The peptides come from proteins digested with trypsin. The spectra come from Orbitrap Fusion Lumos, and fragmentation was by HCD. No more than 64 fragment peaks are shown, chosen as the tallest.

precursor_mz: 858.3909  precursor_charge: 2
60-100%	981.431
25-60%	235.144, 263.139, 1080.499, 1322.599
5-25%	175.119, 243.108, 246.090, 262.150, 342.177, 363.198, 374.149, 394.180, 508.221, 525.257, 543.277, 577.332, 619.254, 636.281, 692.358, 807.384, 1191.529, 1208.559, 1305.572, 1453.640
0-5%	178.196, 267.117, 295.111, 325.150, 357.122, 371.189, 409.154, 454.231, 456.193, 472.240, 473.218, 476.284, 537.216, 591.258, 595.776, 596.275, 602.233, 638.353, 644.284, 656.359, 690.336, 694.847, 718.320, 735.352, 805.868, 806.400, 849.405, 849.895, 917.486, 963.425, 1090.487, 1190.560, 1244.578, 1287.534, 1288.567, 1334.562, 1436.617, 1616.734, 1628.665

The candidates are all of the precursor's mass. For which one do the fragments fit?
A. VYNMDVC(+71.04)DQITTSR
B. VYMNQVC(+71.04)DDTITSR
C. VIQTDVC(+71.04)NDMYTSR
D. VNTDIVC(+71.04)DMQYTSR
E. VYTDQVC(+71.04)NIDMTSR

Choose B, VYMNQVC(+71.04)DDTITSR.

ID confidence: probable
Explained peaks: 175.119 is y1, 262.150 is y2, 363.198 is y3, 476.284 is y4, 577.332 is y5, 692.358 is y6, 807.384 is y7, 981.431 is y8, 1080.499 is y9, 1208.559 is y10, 1322.599 is y11, 1453.640 is y12, 263.139 is b2, 394.180 is b3, 508.221 is b4, 636.281 is b5, 735.352 is b6, 963.425 is y8-H2O, 1191.529 is y10-NH3, 595.776 is y10-H2O 2+, 596.275 is y10-NH3 2+, 1305.572 is y11-NH3, 619.254 is b5-NH3, 718.320 is b6-NH3, 1436.617 is b12-H2O, 235.144 is a2, 243.108 is internal NQ, 246.090 is internal MN, 267.117 is internal YM-CO, 295.111 is internal YM, 342.177 is internal NQV, 374.149 is internal MNQ, 409.154 is internal YMN, 473.218 is internal MNQV, 537.216 is internal YMNQ